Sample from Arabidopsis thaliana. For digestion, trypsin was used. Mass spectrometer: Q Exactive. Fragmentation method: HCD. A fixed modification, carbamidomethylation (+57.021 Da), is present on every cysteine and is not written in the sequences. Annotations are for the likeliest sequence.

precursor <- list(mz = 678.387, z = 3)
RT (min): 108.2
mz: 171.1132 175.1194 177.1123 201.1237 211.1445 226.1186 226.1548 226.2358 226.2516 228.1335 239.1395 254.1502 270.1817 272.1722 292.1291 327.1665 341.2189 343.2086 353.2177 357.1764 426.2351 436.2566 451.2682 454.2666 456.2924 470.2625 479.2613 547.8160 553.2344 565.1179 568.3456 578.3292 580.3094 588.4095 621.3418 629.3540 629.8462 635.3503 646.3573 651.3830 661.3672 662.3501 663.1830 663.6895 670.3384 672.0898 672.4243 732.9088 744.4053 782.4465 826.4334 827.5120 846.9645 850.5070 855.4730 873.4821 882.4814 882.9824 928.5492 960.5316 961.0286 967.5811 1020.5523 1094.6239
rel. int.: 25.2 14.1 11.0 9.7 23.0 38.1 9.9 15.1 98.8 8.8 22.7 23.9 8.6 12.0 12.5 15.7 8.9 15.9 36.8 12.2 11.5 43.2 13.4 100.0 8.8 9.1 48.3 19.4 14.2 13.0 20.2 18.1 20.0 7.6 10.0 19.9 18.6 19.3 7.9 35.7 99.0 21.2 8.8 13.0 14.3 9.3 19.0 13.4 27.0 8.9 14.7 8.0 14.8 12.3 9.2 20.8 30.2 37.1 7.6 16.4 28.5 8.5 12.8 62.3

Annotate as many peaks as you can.
y5 = 588.4095; y7 = 850.5070; y9 = 1094.6239; y9^2 = 547.8160; y12^2 = 732.9088; y13^2 = 782.4465; y14^2 = 846.9645; y15^2 = 882.4814; y17^2 = 960.5316; b2 = 171.1132; b3 = 270.1817; b4 = 341.2189; b5 = 470.2625; b8 = 826.4334; y15-18^2 = 873.4821; y15^2 13C = 882.9824; y17^2 13C = 961.0286

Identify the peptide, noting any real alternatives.
LGVAEVQELPFFDTVKIK
Conf.: 0.99